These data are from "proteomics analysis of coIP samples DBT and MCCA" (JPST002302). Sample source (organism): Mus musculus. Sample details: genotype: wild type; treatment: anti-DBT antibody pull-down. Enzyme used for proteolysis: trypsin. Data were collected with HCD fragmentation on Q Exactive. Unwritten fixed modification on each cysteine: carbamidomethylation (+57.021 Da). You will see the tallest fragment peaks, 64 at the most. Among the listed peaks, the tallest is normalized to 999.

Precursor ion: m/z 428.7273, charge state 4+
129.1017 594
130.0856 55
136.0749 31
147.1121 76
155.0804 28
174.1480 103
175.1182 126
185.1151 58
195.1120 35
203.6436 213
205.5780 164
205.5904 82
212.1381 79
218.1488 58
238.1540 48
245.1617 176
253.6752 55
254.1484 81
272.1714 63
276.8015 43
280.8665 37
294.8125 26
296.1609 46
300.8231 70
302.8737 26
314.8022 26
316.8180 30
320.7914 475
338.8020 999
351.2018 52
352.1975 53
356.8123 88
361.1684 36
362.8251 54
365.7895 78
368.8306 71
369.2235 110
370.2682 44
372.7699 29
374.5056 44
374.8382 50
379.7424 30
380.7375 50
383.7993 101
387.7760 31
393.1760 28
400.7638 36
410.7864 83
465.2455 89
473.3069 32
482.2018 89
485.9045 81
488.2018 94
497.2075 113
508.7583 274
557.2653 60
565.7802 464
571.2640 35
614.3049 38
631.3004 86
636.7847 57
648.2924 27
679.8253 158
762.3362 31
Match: KKPPMNSMR(+28.03)GGMPPR - 85%
Modifications: dimethylation on R9; Molecular formula: C72H126N24O18S3; Error: -2.5 ppm; Share of listed intensity explained: 34%; Bond coverage: 10 of 14; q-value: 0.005; Protein match: RNA-binding protein EWS (Ewsr1, Q61545); Precursor neutral mass: 1710.880 Da; Stretches of unproven order: M8-R9, G10-M12
Peak identities: y1 175.1182, y2 272.1714, y3 369.2235, y3++ 185.1151, y6 614.3049, y8++ 465.2455, y9++ 508.7583, y10++ 565.7802, y11++ 631.3004, y12++ 679.8253, y13+++ 485.9045, b2++ 129.1017, y3-NH3 352.1975, y10-NH3++ 557.2653